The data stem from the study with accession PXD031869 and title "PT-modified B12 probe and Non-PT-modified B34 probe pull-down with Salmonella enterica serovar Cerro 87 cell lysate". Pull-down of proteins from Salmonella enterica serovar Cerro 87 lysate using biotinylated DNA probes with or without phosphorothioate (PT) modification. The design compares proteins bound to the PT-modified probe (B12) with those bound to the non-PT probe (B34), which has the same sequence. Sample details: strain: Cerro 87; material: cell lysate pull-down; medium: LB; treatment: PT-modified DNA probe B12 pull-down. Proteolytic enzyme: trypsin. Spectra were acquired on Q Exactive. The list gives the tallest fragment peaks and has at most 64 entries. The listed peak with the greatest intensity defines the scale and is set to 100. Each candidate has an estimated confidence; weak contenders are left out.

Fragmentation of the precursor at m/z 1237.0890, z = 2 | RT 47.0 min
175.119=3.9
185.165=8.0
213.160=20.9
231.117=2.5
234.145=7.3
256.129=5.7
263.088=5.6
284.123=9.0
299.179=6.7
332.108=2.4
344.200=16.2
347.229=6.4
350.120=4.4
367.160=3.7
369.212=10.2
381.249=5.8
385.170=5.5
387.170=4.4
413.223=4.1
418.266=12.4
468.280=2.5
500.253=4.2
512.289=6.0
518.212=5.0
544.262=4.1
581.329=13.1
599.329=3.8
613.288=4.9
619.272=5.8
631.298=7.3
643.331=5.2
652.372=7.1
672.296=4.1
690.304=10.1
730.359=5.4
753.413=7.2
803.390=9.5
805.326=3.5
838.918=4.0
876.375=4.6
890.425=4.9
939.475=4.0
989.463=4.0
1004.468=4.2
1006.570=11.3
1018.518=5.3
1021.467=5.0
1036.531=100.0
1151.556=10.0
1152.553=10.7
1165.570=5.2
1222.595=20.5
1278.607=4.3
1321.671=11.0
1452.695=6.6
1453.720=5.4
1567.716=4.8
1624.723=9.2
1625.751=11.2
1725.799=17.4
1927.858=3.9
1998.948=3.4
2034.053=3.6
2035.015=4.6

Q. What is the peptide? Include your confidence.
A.
* IVMMSSVTGDMVADPGETAYALSK [firm, 99%]

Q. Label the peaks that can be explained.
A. 185.165 = a2+; 213.160 = b2+; 231.117 = VM internal; 234.145 = y2+; 263.088 = MM internal; 284.123 = ADP internal; 332.108 = MMS-H2O internal; 344.200 = b3+; 347.229 = y3+; 350.120 = MMS internal; 385.170 = PGET internal; 418.266 = y4+; 544.262 = b5-H2O+; 581.329 = y5+; 619.272 = PGETAY internal; 631.298 = b6-H2O+; 652.372 = y6+; 730.359 = b7-H2O+; 753.413 = y7+; 939.475 = y9+; 1018.518 = y10-H2O+; 1021.467 = b10+; 1036.531 = y10+; 1151.556 = y11+; 1152.553 = y11+ isotope; 1222.595 = y12+; 1321.671 = y13+; 1452.695 = y14+; 1567.716 = y15+; 1725.799 = y17+; 1998.948 = y20+

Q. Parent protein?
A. Oxidoreductase UcpA (ucpA, P0A2D1, Salmonella typhimurium), residues 136 to 159; number of other genes with the same peptide: 1.

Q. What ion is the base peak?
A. The ion y10+ accounts for m/z 1036.531: the last 10 residues (PGETAYALSK), charge 1+.